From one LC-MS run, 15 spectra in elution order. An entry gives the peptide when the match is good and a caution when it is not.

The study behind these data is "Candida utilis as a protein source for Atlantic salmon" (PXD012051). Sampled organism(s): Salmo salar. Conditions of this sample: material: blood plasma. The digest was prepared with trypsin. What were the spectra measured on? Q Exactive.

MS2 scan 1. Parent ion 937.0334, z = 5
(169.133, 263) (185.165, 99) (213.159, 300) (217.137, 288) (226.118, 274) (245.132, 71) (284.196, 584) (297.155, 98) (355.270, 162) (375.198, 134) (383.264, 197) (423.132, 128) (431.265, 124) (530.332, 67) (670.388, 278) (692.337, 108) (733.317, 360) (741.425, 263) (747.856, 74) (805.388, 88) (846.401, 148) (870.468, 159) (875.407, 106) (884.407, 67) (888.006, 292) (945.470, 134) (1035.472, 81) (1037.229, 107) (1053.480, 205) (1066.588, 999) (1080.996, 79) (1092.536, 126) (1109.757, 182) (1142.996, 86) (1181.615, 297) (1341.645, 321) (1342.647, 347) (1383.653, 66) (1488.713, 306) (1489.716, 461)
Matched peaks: 217.137 = a(2) | 245.132 = b(2) | 692.337 = y(12)^2 | 733.317 = y(6) | 747.856 = y(13)-H2O^2 | 846.401 = y(7) | 945.470 = y(8) | 1092.536 = y(9)
Best candidate: IMPQASFDQLHM(ox)VSETVHDVLHAC(cam)C(cam)KDEPGHFVLPC(cam)AEEK picked at isotope +3
ID confidence: low
Other possibilities: none

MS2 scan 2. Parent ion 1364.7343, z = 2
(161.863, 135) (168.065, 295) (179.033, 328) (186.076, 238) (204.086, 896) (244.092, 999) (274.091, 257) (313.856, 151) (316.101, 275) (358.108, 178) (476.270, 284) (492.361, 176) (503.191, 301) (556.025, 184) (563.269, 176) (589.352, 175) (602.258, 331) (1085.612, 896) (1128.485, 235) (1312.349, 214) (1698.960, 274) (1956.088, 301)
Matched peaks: 244.092 = b(2) | 358.108 = b(3)-NH3 | 476.270 = y(4) | 503.191 = b(4) | 589.352 = y(5) | 602.258 = b(5) | 1085.612 = y(10) | 1698.960 = y(16) | 1956.088 = y(19)
Best candidate: DQMQVVAGSLTLGKDVPIGQTITVEK picked at isotope +1
ID confidence: high
Other possibilities: none
Modified residues: none; Taxon: Salmo salar

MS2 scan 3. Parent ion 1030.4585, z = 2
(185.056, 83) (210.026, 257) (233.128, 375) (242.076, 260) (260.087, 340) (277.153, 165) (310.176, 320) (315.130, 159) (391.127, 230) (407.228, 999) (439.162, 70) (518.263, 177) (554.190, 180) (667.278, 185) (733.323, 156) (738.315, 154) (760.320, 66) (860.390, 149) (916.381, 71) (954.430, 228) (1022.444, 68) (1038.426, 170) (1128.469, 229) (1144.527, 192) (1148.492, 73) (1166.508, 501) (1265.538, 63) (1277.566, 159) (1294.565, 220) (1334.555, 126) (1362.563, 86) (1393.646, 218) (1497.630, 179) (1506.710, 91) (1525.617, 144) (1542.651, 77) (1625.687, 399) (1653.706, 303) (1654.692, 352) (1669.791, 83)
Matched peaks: 185.056 = b(2)-H2O | 242.076 = b(3)-H2O | 260.087 = b(3) | 277.153 = YL internal | 310.176 = y(2) | 391.127 = b(4) | 407.228 = y(3) | 439.162 = SGMY internal | 518.263 = y(4)-NH3 | 554.190 = b(5) | 667.278 = b(6) | 1128.469 = b(10) | 1148.492 = y(9)-H2O | 1166.508 = y(9) | 1294.565 = y(10) | 1362.563 = b(12) | 1393.646 = y(11) | 1497.630 = a(13) | 1506.710 = y(12) | 1525.617 = b(13) | 1625.687 = a(14) | 1653.706 = b(14) | 1669.791 = y(13)
Best candidate: DSGMYLVQPDSFYQPYK with a sodium ion in place of a proton (+21.982 Da); the site is not settled
ID confidence: high
Other possibilities: none

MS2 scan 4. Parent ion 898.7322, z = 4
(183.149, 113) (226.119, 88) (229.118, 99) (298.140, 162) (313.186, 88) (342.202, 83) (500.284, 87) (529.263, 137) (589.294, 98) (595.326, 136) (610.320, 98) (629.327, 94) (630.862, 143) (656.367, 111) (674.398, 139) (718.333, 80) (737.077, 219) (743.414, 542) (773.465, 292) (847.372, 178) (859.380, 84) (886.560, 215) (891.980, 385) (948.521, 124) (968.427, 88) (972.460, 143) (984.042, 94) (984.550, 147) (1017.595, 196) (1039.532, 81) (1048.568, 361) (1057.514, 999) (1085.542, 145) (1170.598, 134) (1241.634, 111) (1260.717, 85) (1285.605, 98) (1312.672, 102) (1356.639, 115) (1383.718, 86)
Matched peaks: 226.119 = PQ internal | 298.140 = PAE internal | 500.284 = b(9)-H2O^2 | 529.263 = y(9)^2 | 589.294 = y(5) | 630.862 = b(11)^2 | 656.367 = b(18)^3 | 674.398 = b(6) | 718.333 = y(6) | 737.077 = b(20)^3 | 743.414 = b(13)^2 | 773.465 = b(7) | 847.372 = y(7) | 886.560 = b(8) | 891.980 = b(16)^2 | 948.521 = b(17)^2 | 984.042 = b(18)^2 | 984.550 = b(18)^2+i | 1017.595 = b(9) | 1048.568 = b(19)^2 | 1057.514 = y(9) | 1170.598 = y(10) | 1241.634 = y(11) | 1260.717 = b(11) | 1312.672 = y(12) | 1383.718 = y(13)
Best candidate: RVAAYLVLMKDPQPAELAQ(deam)LAAALPIEEDQQAK
ID confidence: high
Other possibilities: none
Modified residues: deamidation on Q19; Mass error: -0.6 ppm

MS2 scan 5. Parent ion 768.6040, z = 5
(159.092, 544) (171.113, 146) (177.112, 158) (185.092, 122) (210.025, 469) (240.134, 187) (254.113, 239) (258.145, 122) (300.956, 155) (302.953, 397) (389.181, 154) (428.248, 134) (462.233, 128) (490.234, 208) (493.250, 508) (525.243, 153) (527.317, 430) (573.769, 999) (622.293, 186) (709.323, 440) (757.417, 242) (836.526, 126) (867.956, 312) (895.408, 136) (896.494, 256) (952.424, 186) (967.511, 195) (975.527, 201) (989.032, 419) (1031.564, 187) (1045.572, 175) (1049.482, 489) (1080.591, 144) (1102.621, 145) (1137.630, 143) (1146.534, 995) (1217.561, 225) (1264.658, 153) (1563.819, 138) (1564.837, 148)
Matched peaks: 159.092 = imm(W) | 171.113 = b(2) | 185.092 = PS internal | 240.134 = EK-H2O internal | 258.145 = EK internal | 428.248 = b(4) | 493.250 = y(4) | 525.243 = y(9)^2 | 527.317 = b(5) | 573.769 = y(10)^2 | 622.293 = y(5) | 709.323 = y(6) | 836.526 = b(8) | 895.408 = y(7) | 952.424 = y(8) | 989.032 = b(18)^2 | 1045.572 = b(19)^2 | 1049.482 = y(9) | 1146.534 = y(10) | 1217.561 = y(11)
Best candidate: AVEKVPVLLGVTNHEFGWILPSSFAPPGWSEGFNR picked at isotope +1
ID confidence: high
Other possibilities: none
Modified residues: none

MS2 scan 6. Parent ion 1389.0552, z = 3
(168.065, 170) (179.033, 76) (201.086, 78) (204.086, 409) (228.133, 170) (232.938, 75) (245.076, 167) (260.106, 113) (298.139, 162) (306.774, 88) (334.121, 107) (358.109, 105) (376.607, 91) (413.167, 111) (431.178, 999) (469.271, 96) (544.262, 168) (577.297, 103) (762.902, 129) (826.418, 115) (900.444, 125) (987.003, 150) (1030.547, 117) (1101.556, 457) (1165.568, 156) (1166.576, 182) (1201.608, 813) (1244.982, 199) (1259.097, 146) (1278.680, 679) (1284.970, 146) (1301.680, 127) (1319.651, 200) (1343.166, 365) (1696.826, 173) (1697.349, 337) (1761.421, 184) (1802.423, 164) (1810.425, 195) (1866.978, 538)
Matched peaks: 201.086 = EA internal | 228.133 = GLG internal | 245.076 = y(2)-H2O | 260.106 = b(3) | 298.139 = PAE internal | 334.121 = y(3) | 413.167 = y(4)-H2O | 431.178 = y(4) | 544.262 = y(5) | 826.418 = b(15)^2 | 900.444 = b(9) | 987.003 = b(18)^2 | 1165.568 = b(21)^2 | 1201.608 = y(11)-H2O | 1301.680 = y(35)^3 | 1343.166 = b(25)-NH3^2 | 1810.425 = y(32)^2 | 1866.978 = y(33)^2
Best candidate: MAGLGLYGHYVRPHVGTYLDEAITSIKGYLDKVLPAED picked at isotope +3
ID confidence: high
Other possibilities: none
Modified residues: none; Taxon: Salmo salar

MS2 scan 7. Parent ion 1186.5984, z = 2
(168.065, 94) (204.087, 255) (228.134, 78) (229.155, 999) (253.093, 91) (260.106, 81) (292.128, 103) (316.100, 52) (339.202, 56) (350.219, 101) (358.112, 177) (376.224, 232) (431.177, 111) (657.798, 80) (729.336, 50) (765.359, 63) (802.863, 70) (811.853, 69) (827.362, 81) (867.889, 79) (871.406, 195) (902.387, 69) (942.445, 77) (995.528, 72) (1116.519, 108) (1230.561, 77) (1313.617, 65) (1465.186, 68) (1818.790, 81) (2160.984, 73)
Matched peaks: 229.155 = y(2) | 253.093 = HD internal | 292.128 = FSG internal | 350.219 = b(3) | 376.224 = y(3) | 657.798 = b(11)-NH3^2 | 802.863 = b(14)-H2O^2 | 1116.519 = b(9) | 1230.561 = b(10)
Best candidate: LVHDDKMNYNTFSGFLLFPI picked at isotope +1
ID confidence: high
Other possibilities: none
Modified residues: none; Taxon: Salmo salar

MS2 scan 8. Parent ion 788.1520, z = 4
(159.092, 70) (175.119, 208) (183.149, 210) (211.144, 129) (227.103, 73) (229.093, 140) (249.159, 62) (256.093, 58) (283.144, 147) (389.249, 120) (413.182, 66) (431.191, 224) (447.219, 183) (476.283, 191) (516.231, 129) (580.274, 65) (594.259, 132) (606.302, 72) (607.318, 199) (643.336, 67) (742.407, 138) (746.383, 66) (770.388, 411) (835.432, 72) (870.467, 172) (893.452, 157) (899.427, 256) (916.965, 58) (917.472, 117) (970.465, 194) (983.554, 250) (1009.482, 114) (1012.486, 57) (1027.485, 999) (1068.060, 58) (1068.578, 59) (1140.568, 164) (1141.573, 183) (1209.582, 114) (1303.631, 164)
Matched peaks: 175.119 = y(1) | 183.149 = LP-CO internal | 211.144 = LP internal | 256.093 = b(3)-H2O | 389.249 = y(3) | 476.283 = y(4) | 516.231 = PTTTD internal | 607.318 = y(5) | 643.336 = b(6) | 742.407 = b(7) | 770.388 = y(6) | 870.467 = b(8) | 899.427 = y(7) | 970.465 = y(8) | 983.554 = b(9) | 1009.482 = y(9)-H2O | 1027.485 = y(9) | 1140.568 = y(10) | 1141.573 = y(10)+i | 1303.631 = y(11)
Best candidate: DSAQKLVQLPTTTDSFLYLGAEYMSTIR picked at isotope +1
ID confidence: very high
Other possibilities: none
Modified residues: none

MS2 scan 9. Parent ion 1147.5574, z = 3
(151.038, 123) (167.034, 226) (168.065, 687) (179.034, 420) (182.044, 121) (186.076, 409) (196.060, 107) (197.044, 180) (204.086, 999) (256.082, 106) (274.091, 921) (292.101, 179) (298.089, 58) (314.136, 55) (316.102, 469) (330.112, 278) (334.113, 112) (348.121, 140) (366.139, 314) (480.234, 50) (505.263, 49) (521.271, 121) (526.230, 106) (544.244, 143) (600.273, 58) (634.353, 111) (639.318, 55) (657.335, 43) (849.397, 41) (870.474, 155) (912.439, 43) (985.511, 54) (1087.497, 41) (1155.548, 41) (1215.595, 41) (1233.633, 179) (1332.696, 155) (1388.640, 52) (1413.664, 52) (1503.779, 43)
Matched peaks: 330.112 = b(3)-H2O | 348.121 = b(3) | 521.271 = y(4) | 544.244 = b(5)-H2O | 634.353 = y(5) | 657.335 = b(6)-H2O | 870.474 = y(7) | 985.511 = y(8) | 1215.595 = y(10)-H2O | 1233.633 = y(10) | 1332.696 = y(11)
Best candidate: EAM(ox)LTILNDLHEDDYFGIVTFDHVISTWK picked at isotope +2
ID confidence: moderate
Other possibilities: EAM(ox)LTILN(deam)DLHEDDYFGIVTFDHVISTWK picked at isotope +1 [very low]
The extra dalton could be deamidation or an isotope peak.
Taxon: Salmo salar

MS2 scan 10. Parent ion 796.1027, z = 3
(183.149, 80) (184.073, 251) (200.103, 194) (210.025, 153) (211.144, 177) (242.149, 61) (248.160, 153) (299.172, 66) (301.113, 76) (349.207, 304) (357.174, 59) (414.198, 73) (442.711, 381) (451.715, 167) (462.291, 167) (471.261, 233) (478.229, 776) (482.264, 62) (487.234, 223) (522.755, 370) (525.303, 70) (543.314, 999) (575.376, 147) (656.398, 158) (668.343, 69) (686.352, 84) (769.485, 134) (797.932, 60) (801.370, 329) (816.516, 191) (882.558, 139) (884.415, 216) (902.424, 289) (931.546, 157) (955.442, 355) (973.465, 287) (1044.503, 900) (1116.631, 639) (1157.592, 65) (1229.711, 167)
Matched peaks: 248.160 = y(2) | 299.172 = LGQ internal | 301.113 = GQD internal | 349.207 = y(3) | 414.198 = LGQD internal | 462.291 = y(4) | 575.376 = y(5) | 816.516 = y(7) | 931.546 = y(8) | 955.442 = b(9)-H2O | 973.465 = b(9) | 1044.503 = b(10) | 1116.631 = y(10) | 1157.592 = b(11) | 1229.711 = y(11)
Best candidate: (fo)-LGPYAQDTVALLGQDLQLLTTK
ID confidence: very low
Other possibilities: LGPYAQDT(fo)VALLGQDLQLLTTK [very low]
The site of the modification is ambiguous.

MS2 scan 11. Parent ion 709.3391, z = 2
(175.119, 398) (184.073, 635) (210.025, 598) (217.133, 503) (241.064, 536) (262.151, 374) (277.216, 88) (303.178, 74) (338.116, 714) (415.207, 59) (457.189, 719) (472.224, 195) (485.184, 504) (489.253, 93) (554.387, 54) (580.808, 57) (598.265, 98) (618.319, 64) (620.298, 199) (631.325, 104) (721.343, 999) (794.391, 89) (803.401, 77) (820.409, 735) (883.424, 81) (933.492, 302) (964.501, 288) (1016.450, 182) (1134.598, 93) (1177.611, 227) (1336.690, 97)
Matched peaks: 175.119 = y(1) | 241.064 = b(2) | 303.178 = y(2) | 338.116 = b(3) | 457.189 = a(4) | 472.224 = y(3)-NH3 | 485.184 = b(4) | 489.253 = y(3) | 580.808 = y(9)-NH3^2 | 598.265 = b(5) | 620.298 = y(4) | 721.343 = y(5) | 820.409 = y(6) | 933.492 = y(7) | 1177.611 = y(9)
Best candidate: C(pyrocam)PPFLVTMWQR
ID confidence: moderate
Other possibilities: none

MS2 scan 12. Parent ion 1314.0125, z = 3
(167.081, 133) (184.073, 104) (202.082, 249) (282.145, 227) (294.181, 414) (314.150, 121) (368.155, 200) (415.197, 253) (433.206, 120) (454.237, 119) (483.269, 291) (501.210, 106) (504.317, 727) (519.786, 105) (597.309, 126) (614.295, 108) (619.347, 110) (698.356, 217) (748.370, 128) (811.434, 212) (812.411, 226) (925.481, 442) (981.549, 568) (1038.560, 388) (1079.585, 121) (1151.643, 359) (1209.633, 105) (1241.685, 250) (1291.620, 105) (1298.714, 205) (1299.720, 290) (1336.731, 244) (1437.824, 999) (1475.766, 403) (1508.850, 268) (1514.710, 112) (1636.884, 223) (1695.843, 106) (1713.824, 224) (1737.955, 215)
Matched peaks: 184.073 = b(2)-H2O | 202.082 = b(2) | 368.155 = b(4)-H2O | 433.206 = PSFT internal | 483.269 = y(4) | 597.309 = y(5) | 698.356 = y(6) | 811.434 = y(7) | 981.549 = y(9) | 1241.685 = y(11) | 1437.824 = y(13) | 1508.850 = y(14) | 1636.884 = y(15) | 1737.955 = y(16)
Best candidate: SNPSFTLNQPFFFALMDDKTQAPVFLGIITNPNPR picked at isotope +2
ID confidence: moderate
Other possibilities: SNPSFTLN(deam)QPFFFALMDDKTQAPVFLGIITNPNPR picked at isotope +1 [very low]
The extra dalton could be deamidation or an isotope peak.
Taxon: Salmo salar

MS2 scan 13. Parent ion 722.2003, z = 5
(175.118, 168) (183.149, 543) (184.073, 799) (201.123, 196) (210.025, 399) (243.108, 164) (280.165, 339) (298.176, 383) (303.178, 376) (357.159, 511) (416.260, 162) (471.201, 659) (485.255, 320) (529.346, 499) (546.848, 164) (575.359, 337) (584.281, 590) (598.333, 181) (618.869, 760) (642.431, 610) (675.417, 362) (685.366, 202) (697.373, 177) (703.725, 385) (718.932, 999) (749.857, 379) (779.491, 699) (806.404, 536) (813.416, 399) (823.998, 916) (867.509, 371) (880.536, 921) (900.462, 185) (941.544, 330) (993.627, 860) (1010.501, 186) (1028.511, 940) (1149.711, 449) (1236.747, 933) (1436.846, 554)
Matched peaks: 175.118 = y(1) | 201.123 = LS internal | 243.108 = QN internal | 280.165 = SPI-H2O internal | 298.176 = SPI internal | 303.178 = y(3) | 357.159 = QPM internal | 416.260 = y(4) | 471.201 = PMQN internal | 485.255 = b(4) | 529.346 = y(5) | 546.848 = y(10)^2 | 575.359 = y(11)^2 | 598.333 = b(5) | 618.869 = y(12)^2 | 642.431 = y(6) | 675.417 = y(13)^2 | 685.366 = b(6) | 697.373 = PMQNLL internal | 718.932 = y(14)^2 | 749.857 = b(13)^2 | 779.491 = y(7) | 806.404 = b(14)^2 | 813.416 = b(7) | 823.998 = y(16)^2 | 867.509 = y(17)^2 | 880.536 = y(8) | 900.462 = b(8) | 993.627 = y(9) | 1010.501 = b(9)-H2O | 1028.511 = b(9) | 1149.711 = y(11) | 1236.747 = y(12) | 1436.846 = y(14)
Best candidate: LYAHLSQSQPMQNLLFSPISISGVLTHLLLGAR picked at isotope +2
ID confidence: very high
Other possibilities: none
Modified residues: none; Taxon: Salmo salar

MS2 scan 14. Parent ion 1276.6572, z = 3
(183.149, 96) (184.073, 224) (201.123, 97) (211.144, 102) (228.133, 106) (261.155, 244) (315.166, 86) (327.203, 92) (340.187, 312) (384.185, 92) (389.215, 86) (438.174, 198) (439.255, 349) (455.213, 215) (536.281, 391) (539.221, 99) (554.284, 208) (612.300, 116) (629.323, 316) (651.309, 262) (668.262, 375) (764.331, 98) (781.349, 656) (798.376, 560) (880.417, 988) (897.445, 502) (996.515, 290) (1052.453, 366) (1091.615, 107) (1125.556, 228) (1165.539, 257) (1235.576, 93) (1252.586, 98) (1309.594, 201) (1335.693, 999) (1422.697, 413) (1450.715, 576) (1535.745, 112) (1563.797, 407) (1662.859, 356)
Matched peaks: 183.149 = PI-CO internal | 201.123 = LS internal | 211.144 = PI internal | 228.133 = LN internal | 261.155 = y(2) | 315.166 = LSN internal | 327.203 = NIV internal | 340.187 = PIE internal | 389.215 = y(3) | 438.174 = b(4) | 439.255 = IDPI internal | 455.213 = DPIE internal | 536.281 = y(4) | 539.221 = b(5) | 554.284 = y(9)-H2O^2 | 651.309 = y(5) | 668.262 = b(6) | 764.331 = b(7)-NH3 | 781.349 = b(7) | 798.376 = y(6) | 880.417 = b(8) | 897.445 = y(7) | 996.515 = y(8) | 1052.453 = b(10) | 1125.556 = y(9) | 1165.539 = b(11) | 1235.576 = b(12)-NH3 | 1252.586 = b(12) | 1309.594 = b(13) | 1335.693 = y(11) | 1422.697 = b(14) | 1450.715 = y(12) | 1535.745 = b(15) | 1563.797 = y(13) | 1662.859 = y(14)
Best candidate: ANHDTELVGDLSGILSNSLNIVIDPIEVVFDFQNK picked at isotope +2
ID confidence: high
Other possibilities: ANHDTELVGDLSGILSN(deam)SLNIVIDPIEVVFDFQNK picked at isotope +1 [very low]; ANHDTELVGDLSGILSNSLN(deam)IVIDPIEVVFDFQNK picked at isotope +1 [very low]
The extra dalton could be deamidation or an isotope peak.
Modified residues: none

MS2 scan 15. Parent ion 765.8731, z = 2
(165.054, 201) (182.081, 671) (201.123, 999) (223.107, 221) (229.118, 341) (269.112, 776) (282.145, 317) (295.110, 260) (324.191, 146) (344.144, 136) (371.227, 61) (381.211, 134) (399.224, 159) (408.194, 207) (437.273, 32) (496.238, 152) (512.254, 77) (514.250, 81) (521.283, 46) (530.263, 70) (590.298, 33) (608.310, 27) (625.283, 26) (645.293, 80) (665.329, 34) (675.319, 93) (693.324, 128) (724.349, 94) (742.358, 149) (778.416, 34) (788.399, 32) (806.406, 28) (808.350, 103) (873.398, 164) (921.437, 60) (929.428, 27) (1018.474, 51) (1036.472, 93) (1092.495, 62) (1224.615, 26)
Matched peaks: 182.081 = y(1) | 201.123 = a(2) | 229.118 = b(2) | 269.112 = y(2) | 295.110 = MY internal | 344.144 = b(3) | 399.224 = PTTV internal | 408.194 = MYL internal | 530.263 = PTTVM internal | 625.283 = b(6)-H2O | 693.324 = PTTVMY internal | 724.349 = b(7)-H2O | 742.358 = b(7) | 873.398 = b(8)
Best candidate: DLDPTTVMYLLSY
ID confidence: very high
Other possibilities: none
Modified residues: none; Mass error: -0.5 ppm; Cleavage: one end was not made by the enzyme